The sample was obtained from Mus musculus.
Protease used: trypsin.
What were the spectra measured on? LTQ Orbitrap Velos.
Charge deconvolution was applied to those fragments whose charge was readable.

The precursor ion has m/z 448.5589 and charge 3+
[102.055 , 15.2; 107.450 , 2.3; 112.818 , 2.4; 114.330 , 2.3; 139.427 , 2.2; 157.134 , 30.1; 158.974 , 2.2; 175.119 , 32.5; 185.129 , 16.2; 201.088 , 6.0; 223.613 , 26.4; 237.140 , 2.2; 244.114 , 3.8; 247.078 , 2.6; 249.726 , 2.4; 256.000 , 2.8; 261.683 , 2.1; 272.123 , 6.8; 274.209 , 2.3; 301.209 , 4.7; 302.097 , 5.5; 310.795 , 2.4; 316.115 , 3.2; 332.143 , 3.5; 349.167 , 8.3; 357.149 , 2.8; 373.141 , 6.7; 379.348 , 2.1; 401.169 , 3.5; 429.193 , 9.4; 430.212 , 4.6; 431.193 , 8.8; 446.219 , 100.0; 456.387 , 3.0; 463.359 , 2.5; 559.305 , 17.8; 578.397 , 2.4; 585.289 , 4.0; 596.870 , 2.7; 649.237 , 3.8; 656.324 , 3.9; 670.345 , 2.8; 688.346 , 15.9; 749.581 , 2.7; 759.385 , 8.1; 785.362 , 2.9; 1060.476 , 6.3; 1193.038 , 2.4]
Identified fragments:
ion	m/z
y1 +R	175.119
y2 +C[+71.0371]	349.167
y3 +P	446.219
y3++	223.613
y4 +L	559.305
y5 +E	688.346
y6 +A	759.385
y9 +GDE	1060.476
b2 +AL	185.129
b6	585.289
b7 +A	656.324
b8 +E	785.362
y2-NH3	332.143
y3-NH3	429.193
a2	157.134
int. EA	201.088
int. VGD	272.123
int. GDE	302.097
int. DEA	316.115
int. VGDE	401.169
immonium E	102.055
Matches: {"ALVGDEAELPC[+71.0371]R": "99%"}
Mods: propionamide on C11
Formula: C56H94N16O20S
Calculated monoisotopic mass: 1342.6551 Da
Precursor mass error: -0.2 ppm
Explained intensity: 80%
Backbone bonds with an ion: 8 of 11
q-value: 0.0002
Source protein: Myelin-oligodendrocyte glycoprotein (Mog, Q61885)
Observed mass: 1342.655 Da
Residues the ladder does not order: A1-L2, G4-E6